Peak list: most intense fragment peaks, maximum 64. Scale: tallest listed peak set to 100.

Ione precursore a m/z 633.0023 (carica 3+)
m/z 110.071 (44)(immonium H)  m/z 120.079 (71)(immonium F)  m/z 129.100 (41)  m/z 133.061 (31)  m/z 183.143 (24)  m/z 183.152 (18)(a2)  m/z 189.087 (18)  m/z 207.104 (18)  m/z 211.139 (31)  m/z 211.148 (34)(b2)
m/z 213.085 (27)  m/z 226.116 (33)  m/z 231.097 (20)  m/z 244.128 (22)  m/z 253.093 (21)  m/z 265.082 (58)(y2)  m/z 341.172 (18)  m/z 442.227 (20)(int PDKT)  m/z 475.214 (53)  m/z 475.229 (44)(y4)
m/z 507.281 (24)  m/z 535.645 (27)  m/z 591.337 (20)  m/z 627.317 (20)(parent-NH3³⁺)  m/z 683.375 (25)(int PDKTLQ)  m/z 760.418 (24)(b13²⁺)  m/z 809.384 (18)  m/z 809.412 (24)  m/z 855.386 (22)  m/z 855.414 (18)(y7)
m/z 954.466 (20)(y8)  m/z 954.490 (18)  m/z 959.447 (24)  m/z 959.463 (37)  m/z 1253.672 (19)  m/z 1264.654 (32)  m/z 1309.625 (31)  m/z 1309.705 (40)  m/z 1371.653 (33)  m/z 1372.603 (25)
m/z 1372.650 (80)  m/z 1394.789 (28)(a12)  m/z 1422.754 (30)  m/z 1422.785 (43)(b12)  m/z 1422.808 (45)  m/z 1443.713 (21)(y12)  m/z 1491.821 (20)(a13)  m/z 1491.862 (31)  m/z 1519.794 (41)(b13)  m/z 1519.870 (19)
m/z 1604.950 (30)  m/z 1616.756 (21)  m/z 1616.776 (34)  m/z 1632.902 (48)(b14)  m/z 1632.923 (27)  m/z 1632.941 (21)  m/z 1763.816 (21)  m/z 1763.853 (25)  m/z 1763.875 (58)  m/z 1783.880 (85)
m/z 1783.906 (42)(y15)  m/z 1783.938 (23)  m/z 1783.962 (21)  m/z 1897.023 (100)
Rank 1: LPDKTLQFVKDHPLMD [very strong]
Share of listed intensity explained: 31% | Cleavages seen: 8 of 15 | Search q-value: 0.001 | Organism: Homo sapiens | Neutral mass: 1895.985 Da

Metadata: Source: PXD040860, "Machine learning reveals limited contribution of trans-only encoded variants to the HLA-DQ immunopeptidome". The sample analysed here came from Homo sapiens. Recorded for this sample: run type: fraction series; strain: IHW09060; material: HLA-homozygous B lymphoblastoid cells; medium: RPMI with 15% fetal bovine serum and sodium pyruvate; extract: HLA-DQ-bound peptides (SPVL3 antibody affinity eluate); fraction: RP-HPLC fraction 22. Digestion protocol: none (no protease). Run on TripleTOF 5600.